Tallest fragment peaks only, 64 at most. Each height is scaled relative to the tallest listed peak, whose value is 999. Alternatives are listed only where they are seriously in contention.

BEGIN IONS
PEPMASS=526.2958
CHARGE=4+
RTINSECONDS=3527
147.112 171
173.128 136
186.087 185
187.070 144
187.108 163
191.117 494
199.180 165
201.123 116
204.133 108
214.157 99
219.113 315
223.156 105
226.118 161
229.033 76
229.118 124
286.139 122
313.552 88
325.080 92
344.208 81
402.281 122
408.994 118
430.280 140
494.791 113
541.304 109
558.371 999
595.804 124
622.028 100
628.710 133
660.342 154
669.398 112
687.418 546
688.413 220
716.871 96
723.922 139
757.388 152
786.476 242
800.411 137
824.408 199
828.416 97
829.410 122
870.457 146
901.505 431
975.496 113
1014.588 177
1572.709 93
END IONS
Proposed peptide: FAANINKESIIDVEGVVRK (prob. 99%)
Modifications: none
Formula: C93H156N26O29
Monoisotopic mass: 2101.1532 Da
Intensity explained: 59%
Bonds covered: 9 of 18
Source protein: Aspartate--tRNA ligase, cytoplasmic (Dars1, Q922B2)
Location: 104-122
Measured neutral mass: 2101.154 Da
Identified fragments:
* 147.112 = y1
* 173.128 = int. SI-CO
* 186.087 = int. AN
* 187.070 = int. EG
* 191.117 = a2
* 201.123 = int. SI
* 219.113 = b2
* 229.118 = int. ID
* 286.139 = int. VEG
* 344.208 = y6++
* 402.281 = y3
* 558.371 = y5
* 669.398 = y6-H2O
* 687.418 = y6
* 786.476 = y7
* 870.457 = b8-H2O
* 901.505 = y8
* 975.496 = b9
* 1014.588 = y9

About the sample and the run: The biological source of the sample is Mus musculus. Sample conditions: strain: NRAS-mutated mouse melanoma cells; material: cultured melanoma cells; medium: HAM F-12 with 10% fetal bovine serum; extract: anti-ARAF immunoprecipitation, on-bead tryptic digest. Protease: trypsin. Recorded with HCD fragmentation (instrument: Q Exactive HF-X).